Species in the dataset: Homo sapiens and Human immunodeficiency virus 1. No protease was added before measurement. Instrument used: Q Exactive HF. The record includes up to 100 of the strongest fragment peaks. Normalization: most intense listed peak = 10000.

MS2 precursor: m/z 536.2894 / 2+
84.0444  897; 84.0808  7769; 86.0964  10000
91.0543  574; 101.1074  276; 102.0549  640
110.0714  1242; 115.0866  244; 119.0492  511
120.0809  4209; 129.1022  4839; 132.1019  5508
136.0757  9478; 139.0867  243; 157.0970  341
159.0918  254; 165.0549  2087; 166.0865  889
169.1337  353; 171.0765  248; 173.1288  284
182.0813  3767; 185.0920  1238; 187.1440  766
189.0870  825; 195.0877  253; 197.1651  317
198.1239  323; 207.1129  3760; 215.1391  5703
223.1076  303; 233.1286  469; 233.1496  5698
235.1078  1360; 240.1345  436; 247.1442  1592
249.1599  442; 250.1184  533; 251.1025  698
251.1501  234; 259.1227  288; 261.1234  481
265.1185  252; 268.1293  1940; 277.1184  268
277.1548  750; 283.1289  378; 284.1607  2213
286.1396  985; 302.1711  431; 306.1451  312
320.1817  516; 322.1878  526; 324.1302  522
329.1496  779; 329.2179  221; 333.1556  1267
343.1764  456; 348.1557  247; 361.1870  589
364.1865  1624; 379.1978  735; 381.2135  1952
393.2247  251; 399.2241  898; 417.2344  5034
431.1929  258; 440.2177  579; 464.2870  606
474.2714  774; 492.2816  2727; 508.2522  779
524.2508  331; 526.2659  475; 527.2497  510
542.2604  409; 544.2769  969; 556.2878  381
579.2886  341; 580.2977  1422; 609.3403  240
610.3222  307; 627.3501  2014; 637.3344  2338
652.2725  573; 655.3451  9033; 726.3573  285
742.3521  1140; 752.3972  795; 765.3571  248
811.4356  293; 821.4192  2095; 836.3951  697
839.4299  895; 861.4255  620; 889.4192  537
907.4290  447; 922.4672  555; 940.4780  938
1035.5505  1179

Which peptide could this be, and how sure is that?
  KSYLYPSTL	0.99

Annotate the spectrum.
86.0964: imm(L/I), 136.0757: imm(Y), 655.3451: b5+, 84.0808: imm(K-NH3), 215.1391: y2-H2O+, 233.1496: y2+, 132.1019: y1+, 417.2344: y4+, 492.2816: b4+, 637.3344: b5-H2O+, 821.4192: b7-H2O+, 627.3501: a5+, 268.1293: internal PST-H2O, 364.1865: internal SYL, 580.2977: y5+, 185.0920: internal PS, 286.1396: internal PST, 940.4780: b8+, 399.2241: y4-H2O+, 839.4299: b7+, 189.0870: internal ST, 752.3972: b6+, 474.2714: b4-H2O+, 277.1548: internal YL, 379.1978: b3+, 251.1025: internal SY, 464.2870: a4+, 361.1870: b3-H2O+, 440.2177: internal YLY, 922.4672: b8-H2O+, 320.1817: y3+, 527.2497: internal SYLY, 261.1234: internal YP, 233.1286: internal YP-CO, 249.1599: internal YL-CO, 302.1711: y3-H2O+, 157.0970: internal PS-CO, 198.1239: b2-H2O+, 223.1076: internal SY-CO, 811.4356: a7+, 101.1074: a1+, 171.0765: internal ST-H2O, 348.1557: internal YPS
Further peaks fit a co-eluting peptide: YAALHGEFY [z=2] - 182.0813: y1+, 235.1078: b2+, 306.1451: b3+, 329.1496: y2+, 556.2878: b5+, 652.2725: y5+, 742.3521: b7+, 765.3571: y6+, 836.3951: y7+, 889.4192: b8+, 907.4290: y8+